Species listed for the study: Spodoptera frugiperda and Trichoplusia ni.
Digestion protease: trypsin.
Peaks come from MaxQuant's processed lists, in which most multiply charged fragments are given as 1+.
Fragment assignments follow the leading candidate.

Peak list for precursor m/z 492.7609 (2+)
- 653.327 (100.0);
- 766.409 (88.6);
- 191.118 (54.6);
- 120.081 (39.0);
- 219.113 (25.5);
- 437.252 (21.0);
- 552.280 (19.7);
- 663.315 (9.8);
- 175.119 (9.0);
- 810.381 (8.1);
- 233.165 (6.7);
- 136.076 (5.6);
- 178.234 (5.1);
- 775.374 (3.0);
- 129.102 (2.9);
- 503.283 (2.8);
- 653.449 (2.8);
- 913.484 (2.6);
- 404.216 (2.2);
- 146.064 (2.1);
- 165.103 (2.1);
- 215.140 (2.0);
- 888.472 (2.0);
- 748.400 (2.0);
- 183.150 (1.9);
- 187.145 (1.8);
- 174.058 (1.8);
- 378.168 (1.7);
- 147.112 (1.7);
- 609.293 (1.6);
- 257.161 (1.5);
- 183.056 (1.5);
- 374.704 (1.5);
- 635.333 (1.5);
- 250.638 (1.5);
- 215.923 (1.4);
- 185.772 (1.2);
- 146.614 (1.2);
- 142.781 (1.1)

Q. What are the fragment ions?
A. {"y1 +R": 175.119, "y3 +YV": 437.252, "y4 +D": 552.280, "y5 +T": 653.327, "y6 +I": 766.409, "y7 +F": 913.484, "b2 +AF": 219.113, "y2-NH3": 257.161, "y6-H2O": 748.400, "y6-H2O++": 374.704, "a2": 191.118, "internal IT-CO": 187.145, "internal IT": 215.140, "internal DYV": 378.168, "immonium F": 120.081, "immonium Y": 136.076}

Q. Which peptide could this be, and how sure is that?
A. AFITDYVR
Certainty: firm, 99%

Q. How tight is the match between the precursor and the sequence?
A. The m/z calculates to 492.7611, so the error is -0.4 ppm.

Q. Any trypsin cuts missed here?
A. The peptide contains none.

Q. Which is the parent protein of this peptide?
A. Exocyst complex component Sec8 (LOC113495324, A0A7E5VNP9, Trichoplusia ni), residues 485 to 492.

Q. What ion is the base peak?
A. The annotation at m/z 653.327 is y5, which stands for the last 5 residues (TDYVR), charge 1+.